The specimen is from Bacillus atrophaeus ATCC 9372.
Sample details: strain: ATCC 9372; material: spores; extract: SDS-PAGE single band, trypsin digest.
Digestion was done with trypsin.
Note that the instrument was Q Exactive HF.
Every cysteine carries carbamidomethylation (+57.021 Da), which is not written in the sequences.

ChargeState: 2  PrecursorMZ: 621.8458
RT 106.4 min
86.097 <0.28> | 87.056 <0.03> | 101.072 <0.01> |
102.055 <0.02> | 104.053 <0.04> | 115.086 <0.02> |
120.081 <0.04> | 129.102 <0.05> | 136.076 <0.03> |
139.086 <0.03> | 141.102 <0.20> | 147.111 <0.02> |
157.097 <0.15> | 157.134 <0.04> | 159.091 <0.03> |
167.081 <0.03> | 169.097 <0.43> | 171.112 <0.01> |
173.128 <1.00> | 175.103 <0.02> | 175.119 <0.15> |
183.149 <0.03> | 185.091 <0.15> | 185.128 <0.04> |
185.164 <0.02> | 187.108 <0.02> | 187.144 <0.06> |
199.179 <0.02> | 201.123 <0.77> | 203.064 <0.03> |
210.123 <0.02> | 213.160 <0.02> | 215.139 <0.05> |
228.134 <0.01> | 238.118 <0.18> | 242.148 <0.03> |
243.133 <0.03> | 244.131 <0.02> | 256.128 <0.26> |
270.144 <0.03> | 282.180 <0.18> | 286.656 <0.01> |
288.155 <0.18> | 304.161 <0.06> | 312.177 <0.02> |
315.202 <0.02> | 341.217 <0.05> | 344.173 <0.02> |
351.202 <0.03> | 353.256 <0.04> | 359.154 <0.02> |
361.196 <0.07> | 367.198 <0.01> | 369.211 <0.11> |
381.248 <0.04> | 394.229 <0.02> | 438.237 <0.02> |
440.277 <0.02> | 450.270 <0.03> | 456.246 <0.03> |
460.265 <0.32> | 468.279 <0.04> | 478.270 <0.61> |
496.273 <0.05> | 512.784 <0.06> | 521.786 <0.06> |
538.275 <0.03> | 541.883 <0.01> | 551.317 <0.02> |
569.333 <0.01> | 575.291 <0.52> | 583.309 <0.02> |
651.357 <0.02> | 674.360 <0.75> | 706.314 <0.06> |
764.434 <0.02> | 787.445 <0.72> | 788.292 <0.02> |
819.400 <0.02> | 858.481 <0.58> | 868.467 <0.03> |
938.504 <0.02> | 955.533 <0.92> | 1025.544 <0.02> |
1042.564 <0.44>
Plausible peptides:
1. SLSPALVDVWR - high
PTMs: none; Molecular formula: C57H91N15O16; Calculated monoisotopic mass: 1241.6768 Da; Precursor error: +0.2 ppm; Bonds covered: 9 of 10; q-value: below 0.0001; Taxon: Bacillus atrophaeus; Observed mass: 1241.677 Da; Residues the ladder does not order: S1-L2
Peak labels: a2 173.128, y8 955.533, b2 201.123, y5 674.360, y6 787.445, y8 2+ 478.270, y7 858.481, y4 575.291, y9 1042.564, int(PA) 169.097, y3 460.265, imm L/I 86.097, int(SPA) 256.128, int(PA-CO) 141.102, int(PAL) 282.180, b3 288.155, int(SPA-H2O) 238.118, int(SP-CO) 157.097, y1 175.119, int(SP) 185.091, int(LSPA) 369.211, y2 361.196, y9-H2O 2+ 512.784, y9 2+ 521.786, int(PALVD) 496.273, int(PALV) 381.248, int(AL) 185.128, int(AL-CO) 157.134, int(SP-H2O) 167.081, b3-H2O 270.144, b5 456.246, imm W 159.091, y8-NH3 938.504, y6 2+ 394.229, int(LV-CO) 185.164, b5-H2O 438.237, y2-NH3 344.173, b6-H2O 551.317, int(LV) 213.160, y9-NH3 1025.544, b4-H2O 367.198, b6 569.333